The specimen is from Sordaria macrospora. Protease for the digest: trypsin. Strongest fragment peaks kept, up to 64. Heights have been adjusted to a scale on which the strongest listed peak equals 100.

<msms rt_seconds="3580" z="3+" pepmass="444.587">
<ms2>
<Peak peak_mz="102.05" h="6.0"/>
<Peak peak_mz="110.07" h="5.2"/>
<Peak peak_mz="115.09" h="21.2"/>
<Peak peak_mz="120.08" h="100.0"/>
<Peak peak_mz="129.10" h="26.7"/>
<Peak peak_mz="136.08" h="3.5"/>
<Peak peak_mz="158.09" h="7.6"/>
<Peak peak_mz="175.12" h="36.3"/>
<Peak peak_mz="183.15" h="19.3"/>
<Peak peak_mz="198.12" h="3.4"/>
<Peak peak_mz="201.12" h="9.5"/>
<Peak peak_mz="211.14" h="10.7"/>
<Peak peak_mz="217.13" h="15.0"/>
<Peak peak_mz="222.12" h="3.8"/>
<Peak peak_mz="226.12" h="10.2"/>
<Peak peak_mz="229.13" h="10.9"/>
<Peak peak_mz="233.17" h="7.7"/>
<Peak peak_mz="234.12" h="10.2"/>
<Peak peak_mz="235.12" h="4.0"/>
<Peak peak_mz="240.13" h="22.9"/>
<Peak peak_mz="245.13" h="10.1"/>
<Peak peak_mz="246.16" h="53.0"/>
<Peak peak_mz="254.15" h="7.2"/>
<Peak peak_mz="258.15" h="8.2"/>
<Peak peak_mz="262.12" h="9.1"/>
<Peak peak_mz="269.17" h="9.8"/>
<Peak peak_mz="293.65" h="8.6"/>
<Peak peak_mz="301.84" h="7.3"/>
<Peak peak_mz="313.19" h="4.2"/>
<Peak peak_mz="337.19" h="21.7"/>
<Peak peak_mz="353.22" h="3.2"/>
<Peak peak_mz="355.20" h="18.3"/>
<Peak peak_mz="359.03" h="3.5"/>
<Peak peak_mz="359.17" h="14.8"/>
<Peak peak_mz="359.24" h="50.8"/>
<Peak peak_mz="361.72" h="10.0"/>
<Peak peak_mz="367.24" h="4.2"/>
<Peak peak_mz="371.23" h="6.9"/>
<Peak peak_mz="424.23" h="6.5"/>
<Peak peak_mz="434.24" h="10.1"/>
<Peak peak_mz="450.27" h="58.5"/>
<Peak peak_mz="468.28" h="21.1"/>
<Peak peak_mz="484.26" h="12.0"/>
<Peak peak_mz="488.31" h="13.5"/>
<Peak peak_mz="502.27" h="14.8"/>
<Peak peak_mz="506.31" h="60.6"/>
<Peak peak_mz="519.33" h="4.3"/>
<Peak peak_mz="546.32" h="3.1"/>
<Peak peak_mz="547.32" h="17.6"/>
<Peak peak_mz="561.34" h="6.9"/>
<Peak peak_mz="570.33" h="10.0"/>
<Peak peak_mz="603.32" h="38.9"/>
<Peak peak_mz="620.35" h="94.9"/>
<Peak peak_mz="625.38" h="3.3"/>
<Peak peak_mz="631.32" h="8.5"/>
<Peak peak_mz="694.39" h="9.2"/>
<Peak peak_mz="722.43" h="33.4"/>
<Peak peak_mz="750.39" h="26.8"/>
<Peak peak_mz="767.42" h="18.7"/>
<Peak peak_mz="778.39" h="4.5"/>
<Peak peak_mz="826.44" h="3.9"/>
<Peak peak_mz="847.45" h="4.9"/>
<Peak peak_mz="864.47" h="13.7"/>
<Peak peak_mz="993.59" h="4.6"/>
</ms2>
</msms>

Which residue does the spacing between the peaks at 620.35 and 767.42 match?
That is a gap of 147.07, so it matches phenylalanine (F) (residue mass 147.07).

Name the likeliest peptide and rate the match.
{"EKPLPFNFLAR": "99%"}

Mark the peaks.
m/z 120.08: F immonium
m/z 620.35: y5
m/z 506.31: y4
m/z 450.27: b4-H2O
m/z 246.16: y2
m/z 359.24: y3
m/z 603.32: y5-NH3
m/z 175.12: y1
m/z 750.39: y6-NH3
m/z 240.13: b2-H2O
m/z 337.19: b3-H2O
m/z 468.28: b4
m/z 183.15: int PL-CO
m/z 767.42: y6
m/z 355.20: b3
m/z 547.32: b5-H2O
m/z 217.13: int PF-CO
m/z 359.17: int PFN
m/z 864.47: y7
m/z 229.13: y2-NH3
m/z 211.14: int PL
m/z 234.12: int FN-CO
m/z 245.13: int PF
m/z 694.39: b6-H2O
m/z 262.12: int FN
m/z 258.15: b2
m/z 158.09: y1-NH3
m/z 424.23: y7-NH3^2
m/z 102.05: a1
m/z 847.45: y7-NH3
m/z 826.44: b7

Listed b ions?
b2, b3, b4 and b7.